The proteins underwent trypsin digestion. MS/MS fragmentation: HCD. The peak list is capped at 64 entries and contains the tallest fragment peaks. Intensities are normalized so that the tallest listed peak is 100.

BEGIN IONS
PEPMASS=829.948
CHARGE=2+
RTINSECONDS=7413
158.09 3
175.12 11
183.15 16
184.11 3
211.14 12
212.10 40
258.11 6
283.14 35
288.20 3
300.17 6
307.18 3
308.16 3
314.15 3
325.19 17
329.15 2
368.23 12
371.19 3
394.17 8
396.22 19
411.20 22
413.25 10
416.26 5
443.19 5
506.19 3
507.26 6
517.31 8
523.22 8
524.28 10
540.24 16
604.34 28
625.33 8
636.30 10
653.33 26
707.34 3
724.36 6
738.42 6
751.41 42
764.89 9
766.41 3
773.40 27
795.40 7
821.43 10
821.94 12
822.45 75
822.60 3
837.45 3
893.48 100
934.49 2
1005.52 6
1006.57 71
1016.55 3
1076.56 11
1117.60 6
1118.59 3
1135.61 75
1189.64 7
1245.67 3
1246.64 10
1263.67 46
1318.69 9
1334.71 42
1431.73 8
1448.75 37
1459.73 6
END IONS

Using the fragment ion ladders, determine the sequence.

From precursor m/z 829.948 and charge 2+, the neutral mass comes to 1657.881 Da.

y series from the C-terminal end, starting value H2O + H+ (19.018):
y1 175.12: +156.10 = R
y2 288.20: +113.08 = L/I
y3 416.26: +128.06 = Q
y4 517.31: +101.05 = T
y5 604.34: +87.03 = S
y6 751.41: +147.07 = F
y7 822.45: +71.04 = A
y8 893.48: +71.03 = A
y9 1006.57: +113.09 = L/I
y10 1135.61: +129.04 = E
y11 1263.67: +128.06 = Q
y12 1334.71: +71.04 = A
y13 1448.75: +114.04 = N
Step from the final y ion to the whole peptide (MH+): 210.14 = possibly L/I + P (order not shown)

b series, reading in from the N-terminus, initial value a proton (1.007):
b2 211.14: +210.13 = possibly L/I + P (order not shown)
b3 325.19: +114.05 = N
b4 396.22: +71.03 = A
b5 524.28: +128.06 = Q
b6 653.33: +129.05 = E
b7 766.41: +113.08 = L/I
b8 837.45: +71.04 = A

So far the sequence reads [gap 210.13]NAQELAAFSTQLR, with masses in place of the unread parts. L = Leu or Ile.

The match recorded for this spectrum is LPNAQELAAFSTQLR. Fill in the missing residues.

LP weighs 210.137, for the gap of 210.13.
Peptide mass: 1657.879 Da (calculated).

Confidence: 99%
Matched peaks: y1+ = 175.12, y2+ = 288.20, y3+ = 416.26, y4+ = 517.31, y5+ = 604.34, y6+ = 751.41, y7+ = 822.45, y8+ = 893.48, y9+ = 1006.57, y10+ = 1135.61, y11+ = 1263.67, y12+ = 1334.71, y13+ = 1448.75, y14++ = 773.40, b2+ = 211.14, b3+ = 325.19, b4+ = 396.22, b5+ = 524.28, b6+ = 653.33, b7+ = 766.41, b8+ = 837.45, y1-NH3+ = 158.09, y10-H2O+ = 1117.60, y10-NH3+ = 1118.59, y11-H2O+ = 1245.67, y11-NH3+ = 1246.64, y13-NH3+ = 1431.73, y14-NH3++ = 764.89, b3-H2O+ = 307.18, b3-NH3+ = 308.16, b5-NH3+ = 507.26, b6-NH3+ = 636.30, a2+ = 183.15, a4+ = 368.23, a6+ = 625.33, a7+ = 738.42, parent-NH3++ = 821.43, int. PN-CO = 184.11, int. PN = 212.10, int. QE = 258.11, int. PNA = 283.14, int. NAQ = 314.15, int. AQE = 329.15, int. QEL = 371.19, int. PNAQ = 411.20, int. NAQE = 443.19, int. PNAQE = 540.24